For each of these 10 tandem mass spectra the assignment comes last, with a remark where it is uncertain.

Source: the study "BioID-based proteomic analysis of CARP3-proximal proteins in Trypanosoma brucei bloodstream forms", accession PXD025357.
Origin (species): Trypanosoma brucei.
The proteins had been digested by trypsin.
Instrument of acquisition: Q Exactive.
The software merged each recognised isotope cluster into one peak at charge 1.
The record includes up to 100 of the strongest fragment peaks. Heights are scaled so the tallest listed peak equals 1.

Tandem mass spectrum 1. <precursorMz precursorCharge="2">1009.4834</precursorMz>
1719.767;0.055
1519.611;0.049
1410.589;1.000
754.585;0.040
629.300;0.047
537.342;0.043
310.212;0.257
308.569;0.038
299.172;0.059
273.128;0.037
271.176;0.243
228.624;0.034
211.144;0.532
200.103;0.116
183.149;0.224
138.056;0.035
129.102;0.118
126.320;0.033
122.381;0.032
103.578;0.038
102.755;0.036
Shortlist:
1) AAGVPIVPGYYGEDQNPDR (prob. 60%)
Explained peaks: 1410.59: y12, 211.14: PI internal, 310.21: VPI internal, 271.18: a4, 183.15: PI-CO internal, 200.10: b3, 299.17: b4, 629.30: y5

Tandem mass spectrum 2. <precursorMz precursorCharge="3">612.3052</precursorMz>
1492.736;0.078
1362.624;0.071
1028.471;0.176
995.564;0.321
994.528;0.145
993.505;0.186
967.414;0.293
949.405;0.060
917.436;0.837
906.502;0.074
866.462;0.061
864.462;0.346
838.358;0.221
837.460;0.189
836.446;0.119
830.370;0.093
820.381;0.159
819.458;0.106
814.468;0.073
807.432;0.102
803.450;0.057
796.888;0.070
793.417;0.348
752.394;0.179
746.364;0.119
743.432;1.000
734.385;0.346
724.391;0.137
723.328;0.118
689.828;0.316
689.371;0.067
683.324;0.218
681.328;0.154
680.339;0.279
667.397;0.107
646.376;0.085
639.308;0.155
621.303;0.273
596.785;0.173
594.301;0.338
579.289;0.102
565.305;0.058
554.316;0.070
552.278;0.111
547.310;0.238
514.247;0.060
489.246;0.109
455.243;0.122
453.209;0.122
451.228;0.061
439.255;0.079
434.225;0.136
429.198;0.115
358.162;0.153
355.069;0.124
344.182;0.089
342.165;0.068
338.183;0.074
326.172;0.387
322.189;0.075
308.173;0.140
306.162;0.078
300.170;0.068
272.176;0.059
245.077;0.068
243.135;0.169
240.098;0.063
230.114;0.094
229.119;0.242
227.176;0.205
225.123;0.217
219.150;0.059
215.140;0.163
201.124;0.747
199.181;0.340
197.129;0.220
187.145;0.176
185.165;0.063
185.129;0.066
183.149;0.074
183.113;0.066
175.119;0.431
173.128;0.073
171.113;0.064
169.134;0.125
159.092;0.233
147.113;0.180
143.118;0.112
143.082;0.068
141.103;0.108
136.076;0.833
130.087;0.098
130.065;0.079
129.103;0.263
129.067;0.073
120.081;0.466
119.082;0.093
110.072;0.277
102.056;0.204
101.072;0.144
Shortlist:
1) HSDIVSIIEDEGAQYR as its M+3 isotope (prob. 90%)
Explained peaks: 136.08: immonium Y, 175.12: y1, 734.39: b7-H2O, 594.30: y5, 967.41: y8, 110.07: immonium H, 621.30: b6-H2O, 838.36: y7, 102.06: immonium E, 752.39: b7, 820.38: b15-H2O++, 639.31: b6, 681.33: y12-H2O++, 358.16: IED internal, 994.53: b9, 101.07: immonium Q, 453.21: b4, 552.28: b5, 338.18: y2, 949.41: y8-H2O

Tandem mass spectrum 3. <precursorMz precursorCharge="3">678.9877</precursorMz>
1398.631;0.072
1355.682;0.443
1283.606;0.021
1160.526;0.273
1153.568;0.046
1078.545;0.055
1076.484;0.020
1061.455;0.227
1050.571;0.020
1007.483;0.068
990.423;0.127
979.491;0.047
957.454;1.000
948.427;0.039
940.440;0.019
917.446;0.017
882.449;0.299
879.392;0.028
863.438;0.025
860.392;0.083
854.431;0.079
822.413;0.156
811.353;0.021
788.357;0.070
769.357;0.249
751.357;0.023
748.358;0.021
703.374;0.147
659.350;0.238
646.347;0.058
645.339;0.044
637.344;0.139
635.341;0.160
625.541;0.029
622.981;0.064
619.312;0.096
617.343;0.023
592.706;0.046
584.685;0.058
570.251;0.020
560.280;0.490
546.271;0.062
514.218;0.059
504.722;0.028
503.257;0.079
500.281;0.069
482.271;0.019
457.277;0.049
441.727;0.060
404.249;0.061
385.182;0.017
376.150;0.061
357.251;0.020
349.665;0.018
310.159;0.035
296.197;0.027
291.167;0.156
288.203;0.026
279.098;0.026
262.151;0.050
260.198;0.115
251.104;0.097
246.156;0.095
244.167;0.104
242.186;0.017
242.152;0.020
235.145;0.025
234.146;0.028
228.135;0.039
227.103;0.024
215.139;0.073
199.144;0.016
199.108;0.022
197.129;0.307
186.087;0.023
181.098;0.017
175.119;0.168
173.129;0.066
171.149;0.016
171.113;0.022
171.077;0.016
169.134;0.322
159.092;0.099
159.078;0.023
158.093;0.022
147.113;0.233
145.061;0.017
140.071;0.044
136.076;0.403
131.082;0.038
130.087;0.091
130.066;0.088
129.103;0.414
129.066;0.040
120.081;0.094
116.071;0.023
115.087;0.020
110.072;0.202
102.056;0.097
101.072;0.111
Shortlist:
1) EITRHPEYQEDPYDLK as its M+2 isotope (prob. 85%)
Explained peaks: 129.10: y1-H2O, 136.08: immonium Y, 147.11: y1, 110.07: immonium H, 635.34: y5, 637.34: b5, 260.20: y2, 101.07: immonium Q, 102.06: a1, 130.09: y1-NH3, 215.14: a2, 1398.63: b11, 500.28: b4, 863.44: b7, 1283.61: b10, 482.27: b4-H2O, 242.19: y2-H2O

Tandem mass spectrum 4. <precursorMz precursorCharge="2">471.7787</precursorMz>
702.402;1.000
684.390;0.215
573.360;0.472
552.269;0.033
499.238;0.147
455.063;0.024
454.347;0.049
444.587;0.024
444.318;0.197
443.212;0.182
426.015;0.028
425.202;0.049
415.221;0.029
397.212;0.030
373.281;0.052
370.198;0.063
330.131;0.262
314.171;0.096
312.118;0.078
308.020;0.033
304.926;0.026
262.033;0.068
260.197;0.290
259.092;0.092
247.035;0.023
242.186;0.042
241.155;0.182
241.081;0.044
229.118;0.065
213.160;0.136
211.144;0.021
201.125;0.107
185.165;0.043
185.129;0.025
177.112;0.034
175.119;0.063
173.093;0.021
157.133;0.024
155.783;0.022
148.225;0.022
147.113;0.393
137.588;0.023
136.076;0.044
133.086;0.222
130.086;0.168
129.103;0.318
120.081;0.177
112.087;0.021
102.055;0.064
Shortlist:
1) (fo)-LVEEALLK (prob. 85%)
Explained peaks: 702.40: y6, 573.36: y5, 147.11: y1, 129.10: y1-H2O, 260.20: y2, 330.13: EEA internal, 684.39: y6-H2O, 444.32: y4, 443.21: EEAL internal, 241.16: b2, 130.09: y1-NH3, 499.24: b4, 213.16: a2, 201.13: VE-CO internal, 314.17: EAL internal, 259.09: EE internal, 312.12: EEA-H2O internal, 229.12: VE internal, 102.06: immonium E, 370.20: b3, 373.28: y3, 241.08: EE-H2O internal, 242.19: y2-H2O, 552.27: b5-H2O, 185.13: AL internal, 157.13: AL-CO internal

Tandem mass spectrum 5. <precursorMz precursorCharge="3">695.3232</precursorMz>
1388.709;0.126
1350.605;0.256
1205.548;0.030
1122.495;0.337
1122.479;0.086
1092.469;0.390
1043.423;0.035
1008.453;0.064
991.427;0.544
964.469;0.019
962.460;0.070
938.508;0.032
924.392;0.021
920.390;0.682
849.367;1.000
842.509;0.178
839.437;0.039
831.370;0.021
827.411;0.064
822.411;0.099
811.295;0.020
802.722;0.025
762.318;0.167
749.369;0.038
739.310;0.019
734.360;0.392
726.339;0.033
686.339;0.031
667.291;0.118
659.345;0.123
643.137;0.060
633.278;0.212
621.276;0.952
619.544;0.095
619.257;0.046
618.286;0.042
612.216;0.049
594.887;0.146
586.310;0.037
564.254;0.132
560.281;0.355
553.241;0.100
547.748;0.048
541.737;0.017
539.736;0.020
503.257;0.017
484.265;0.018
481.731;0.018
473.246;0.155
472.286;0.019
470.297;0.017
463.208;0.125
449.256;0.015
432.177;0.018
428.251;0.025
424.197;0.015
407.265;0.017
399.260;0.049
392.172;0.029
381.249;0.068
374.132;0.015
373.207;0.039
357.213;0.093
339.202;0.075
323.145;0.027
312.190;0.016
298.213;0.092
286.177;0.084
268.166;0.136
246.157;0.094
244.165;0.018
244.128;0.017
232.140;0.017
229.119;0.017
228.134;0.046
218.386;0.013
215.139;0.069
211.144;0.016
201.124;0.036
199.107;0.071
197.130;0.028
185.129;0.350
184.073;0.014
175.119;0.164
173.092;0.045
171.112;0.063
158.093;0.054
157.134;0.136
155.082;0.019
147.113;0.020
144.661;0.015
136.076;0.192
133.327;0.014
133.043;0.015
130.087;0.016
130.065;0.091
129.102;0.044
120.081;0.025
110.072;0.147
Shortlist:
1) TPIHHYSGN(deam)NLDLGTAC(cam)GR (prob. 90%)
2) TPIHHYSGNN(deam)LDLGTAC(cam)GR (prob. 5%)
Same sequence; the site is what is uncertain.
Explained peaks (best match): 621.28: y6, 991.43: b9-NH3, 734.36: y7, 1122.50: b10, 1350.61: b12, 136.08: immonium Y, 175.12: y1, 110.07: immonium H, 564.25: y5, 463.21: y4, 667.29: b12-NH3++, 553.24: b10-NH3++, 199.11: b2, 962.46: y9, 1008.45: b9, 171.11: a2, 158.09: y1-NH3, 618.29: b11++, 749.37: b6, 586.31: b5, 392.17: y3, 831.37: y8-H2O, 232.14: y2, 312.19: b3, 449.26: b4, 133.04: immonium C(cam), 374.13: SGN(deam)N internal

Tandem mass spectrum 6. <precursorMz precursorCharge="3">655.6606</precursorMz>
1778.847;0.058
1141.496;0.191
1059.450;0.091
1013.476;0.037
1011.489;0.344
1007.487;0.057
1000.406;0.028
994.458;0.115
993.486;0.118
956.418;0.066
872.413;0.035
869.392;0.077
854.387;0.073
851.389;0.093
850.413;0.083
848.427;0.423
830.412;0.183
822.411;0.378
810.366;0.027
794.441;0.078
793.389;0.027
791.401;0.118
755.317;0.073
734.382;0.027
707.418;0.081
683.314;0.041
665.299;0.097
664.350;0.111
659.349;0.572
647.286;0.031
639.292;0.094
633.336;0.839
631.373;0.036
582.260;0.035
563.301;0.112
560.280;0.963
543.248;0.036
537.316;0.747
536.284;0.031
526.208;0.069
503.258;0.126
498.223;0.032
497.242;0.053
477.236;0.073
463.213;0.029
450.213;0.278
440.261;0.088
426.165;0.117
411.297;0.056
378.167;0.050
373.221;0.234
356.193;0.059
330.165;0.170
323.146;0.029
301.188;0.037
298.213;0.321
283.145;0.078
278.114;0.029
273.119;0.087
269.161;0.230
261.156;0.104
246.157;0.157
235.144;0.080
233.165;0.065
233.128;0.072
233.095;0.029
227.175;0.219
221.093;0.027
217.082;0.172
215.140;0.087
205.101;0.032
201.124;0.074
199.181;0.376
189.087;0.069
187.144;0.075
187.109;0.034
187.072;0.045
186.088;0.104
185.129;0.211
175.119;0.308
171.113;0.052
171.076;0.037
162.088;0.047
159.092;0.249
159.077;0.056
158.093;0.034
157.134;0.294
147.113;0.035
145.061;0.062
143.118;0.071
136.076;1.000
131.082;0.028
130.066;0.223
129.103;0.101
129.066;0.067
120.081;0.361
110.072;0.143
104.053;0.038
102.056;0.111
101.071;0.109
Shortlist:
1) TDIFYDVVYGGTPYPTR as its M+1 isotope (prob. 90%)
Explained peaks: 136.08: immonium Y, 633.34: y5, 848.43: y8, 120.08: immonium F, 1011.49: y9, 175.12: y1, 373.22: y3, 830.41: y8-H2O, 217.08: b2, 330.17: b3, 993.49: y9-H2O, 791.40: y7, 426.17: FYD internal, 994.46: y9-NH3, 477.24: b4, 755.32: b6, 854.39: b7, 189.09: a2, 356.19: y3-NH3, 497.24: y9-H2O++, 378.17: YDV internal, 158.09: y1-NH3, 536.28: y4, 278.11: YGG internal, 734.38: y6

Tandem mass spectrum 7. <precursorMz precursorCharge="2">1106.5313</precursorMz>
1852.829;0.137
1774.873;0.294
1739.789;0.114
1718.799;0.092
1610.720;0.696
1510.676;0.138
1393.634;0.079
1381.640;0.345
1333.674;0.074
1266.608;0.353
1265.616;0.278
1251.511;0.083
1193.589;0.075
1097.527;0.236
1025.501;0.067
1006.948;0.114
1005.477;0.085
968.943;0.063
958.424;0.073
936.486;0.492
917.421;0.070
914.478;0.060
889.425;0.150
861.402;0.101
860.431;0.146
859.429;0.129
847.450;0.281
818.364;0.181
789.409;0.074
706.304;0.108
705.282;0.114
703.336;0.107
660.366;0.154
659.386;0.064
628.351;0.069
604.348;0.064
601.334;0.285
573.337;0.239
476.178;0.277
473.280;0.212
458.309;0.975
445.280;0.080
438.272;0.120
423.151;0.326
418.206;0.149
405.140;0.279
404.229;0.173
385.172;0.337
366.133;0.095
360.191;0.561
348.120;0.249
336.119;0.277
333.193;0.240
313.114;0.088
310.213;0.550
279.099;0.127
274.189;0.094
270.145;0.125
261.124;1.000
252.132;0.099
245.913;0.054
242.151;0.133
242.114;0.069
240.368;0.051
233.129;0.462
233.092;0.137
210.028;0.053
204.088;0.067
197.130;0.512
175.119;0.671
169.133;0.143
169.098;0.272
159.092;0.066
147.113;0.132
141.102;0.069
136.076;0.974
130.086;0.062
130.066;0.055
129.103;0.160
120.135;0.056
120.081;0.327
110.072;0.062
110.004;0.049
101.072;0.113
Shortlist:
1) YPVLQTEDGC(cam)IFESN(deam)AIVR (prob. 99%)
Explained peaks: 261.12: b2, 458.31: y4, 136.08: immonium Y, 175.12: y1, 360.19: b3, 310.21: PVL internal, 197.13: PV internal, 936.49: y8, 233.13: a2, 1266.61: y11, 1381.64: y12, 120.08: immonium F, 601.33: b5, 573.34: y5, 1097.53: p-H2O++, 473.28: b4, 660.37: y6, 169.13: PV-CO internal, 1510.68: y13, 242.15: LQ internal, 438.27: PVLQ internal, 1739.79: y15, 101.07: immonium Q, 861.40: y15-H2O++, 274.19: y2, 445.28: a4, 789.41: y7

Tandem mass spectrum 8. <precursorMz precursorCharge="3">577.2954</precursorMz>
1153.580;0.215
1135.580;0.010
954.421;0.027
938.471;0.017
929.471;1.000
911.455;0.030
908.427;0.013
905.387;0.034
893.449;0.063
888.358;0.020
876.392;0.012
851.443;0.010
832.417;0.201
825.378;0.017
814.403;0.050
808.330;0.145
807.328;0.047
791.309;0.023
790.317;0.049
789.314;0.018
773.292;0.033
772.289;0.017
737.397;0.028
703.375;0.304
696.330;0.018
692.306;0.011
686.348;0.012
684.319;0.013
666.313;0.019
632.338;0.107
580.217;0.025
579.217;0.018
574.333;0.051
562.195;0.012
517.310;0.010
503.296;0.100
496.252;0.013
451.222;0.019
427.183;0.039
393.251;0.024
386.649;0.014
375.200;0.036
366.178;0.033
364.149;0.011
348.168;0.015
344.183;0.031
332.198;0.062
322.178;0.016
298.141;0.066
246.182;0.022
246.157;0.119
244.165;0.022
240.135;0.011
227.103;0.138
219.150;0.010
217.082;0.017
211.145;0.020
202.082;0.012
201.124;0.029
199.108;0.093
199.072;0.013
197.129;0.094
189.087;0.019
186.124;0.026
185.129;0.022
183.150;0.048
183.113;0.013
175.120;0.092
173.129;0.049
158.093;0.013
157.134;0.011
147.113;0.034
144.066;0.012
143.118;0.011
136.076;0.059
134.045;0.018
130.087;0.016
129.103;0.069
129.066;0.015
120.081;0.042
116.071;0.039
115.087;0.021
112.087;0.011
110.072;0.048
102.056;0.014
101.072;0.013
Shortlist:
1) M(ox)ISPKDTSNYGTLAGR as its M+3 isotope (prob. 65%)
Explained peaks: 197.13: b2-CH4SO, 175.12: y1, 136.08: immonium Y, 574.33: y6, 737.40: y7, 938.47: y9, 158.09: y1-NH3, 112.09: immonium R-NH3, 517.31: y5, 851.44: y8

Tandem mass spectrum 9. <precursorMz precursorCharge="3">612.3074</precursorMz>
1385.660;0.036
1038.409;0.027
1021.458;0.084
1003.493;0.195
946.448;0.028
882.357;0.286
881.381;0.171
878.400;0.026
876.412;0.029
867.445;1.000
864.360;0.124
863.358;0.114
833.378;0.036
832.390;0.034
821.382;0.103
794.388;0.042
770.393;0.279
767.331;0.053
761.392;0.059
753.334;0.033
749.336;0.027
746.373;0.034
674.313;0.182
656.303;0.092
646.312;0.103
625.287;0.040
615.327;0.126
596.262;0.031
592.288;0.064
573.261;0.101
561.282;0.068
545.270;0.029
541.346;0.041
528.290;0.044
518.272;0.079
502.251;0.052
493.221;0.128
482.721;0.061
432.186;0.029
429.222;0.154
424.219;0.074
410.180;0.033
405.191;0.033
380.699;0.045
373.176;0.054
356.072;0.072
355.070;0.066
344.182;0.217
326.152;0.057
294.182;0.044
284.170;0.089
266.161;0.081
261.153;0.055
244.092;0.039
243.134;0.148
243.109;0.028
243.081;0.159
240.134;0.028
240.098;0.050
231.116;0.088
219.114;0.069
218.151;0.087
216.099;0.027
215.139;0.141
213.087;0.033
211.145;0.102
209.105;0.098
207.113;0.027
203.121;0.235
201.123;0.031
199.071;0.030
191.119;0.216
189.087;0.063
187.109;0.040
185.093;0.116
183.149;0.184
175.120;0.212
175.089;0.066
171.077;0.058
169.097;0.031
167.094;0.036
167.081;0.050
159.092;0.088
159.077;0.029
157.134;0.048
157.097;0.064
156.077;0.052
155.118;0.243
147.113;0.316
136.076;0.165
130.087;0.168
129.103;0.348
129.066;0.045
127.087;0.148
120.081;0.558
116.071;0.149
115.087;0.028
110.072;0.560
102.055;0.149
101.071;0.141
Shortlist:
1) VMLHAHAAQEEVSFHK as its M+1 isotope (prob. 80%)
Explained peaks: 110.07: immonium H, 120.08: immonium F, 129.10: y1-H2O, 147.11: y1, 203.12: a2, 1003.49: y8, 130.09: y1-NH3, 102.06: immonium E, 101.07: immonium Q, 284.17: y2, 231.12: b2, 266.16: y2-H2O, 518.27: y4, 502.25: y8++, 380.70: b7++, 1385.66: b13-H2O, 746.37: y6

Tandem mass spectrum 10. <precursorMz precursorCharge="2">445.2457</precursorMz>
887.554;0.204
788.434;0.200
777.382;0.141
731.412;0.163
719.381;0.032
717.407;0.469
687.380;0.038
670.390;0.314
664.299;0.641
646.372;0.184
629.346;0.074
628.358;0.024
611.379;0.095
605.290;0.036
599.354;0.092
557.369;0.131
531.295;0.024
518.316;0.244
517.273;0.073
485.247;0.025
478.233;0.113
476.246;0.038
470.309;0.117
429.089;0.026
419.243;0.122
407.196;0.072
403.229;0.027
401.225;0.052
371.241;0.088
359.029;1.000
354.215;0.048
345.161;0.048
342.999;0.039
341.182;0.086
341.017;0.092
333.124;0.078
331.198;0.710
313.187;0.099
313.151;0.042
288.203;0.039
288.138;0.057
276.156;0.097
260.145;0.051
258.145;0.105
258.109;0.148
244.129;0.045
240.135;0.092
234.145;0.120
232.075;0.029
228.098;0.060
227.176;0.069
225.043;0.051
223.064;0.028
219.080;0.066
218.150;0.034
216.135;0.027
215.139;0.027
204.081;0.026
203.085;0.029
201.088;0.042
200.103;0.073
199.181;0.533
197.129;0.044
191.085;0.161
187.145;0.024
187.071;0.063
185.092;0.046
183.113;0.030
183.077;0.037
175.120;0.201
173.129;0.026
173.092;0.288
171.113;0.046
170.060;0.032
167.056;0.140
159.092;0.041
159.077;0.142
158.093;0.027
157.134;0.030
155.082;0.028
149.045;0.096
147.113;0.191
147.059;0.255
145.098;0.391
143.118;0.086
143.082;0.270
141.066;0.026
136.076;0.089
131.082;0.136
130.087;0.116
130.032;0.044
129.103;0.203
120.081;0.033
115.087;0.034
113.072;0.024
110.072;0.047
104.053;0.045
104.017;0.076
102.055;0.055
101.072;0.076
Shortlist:
1) TGC(pam)LLPSK (prob. 90%)
Explained peaks: 331.20: y3, 129.10: y1-H2O, 788.43: y7, 147.11: y1, 731.41: y6, 159.08: b2, 131.08: a2, 557.37: y5, 234.15: y2, 130.09: y1-NH3, 313.19: y3-H2O, 333.12: b3, 216.14: y2-H2O, 141.07: b2-H2O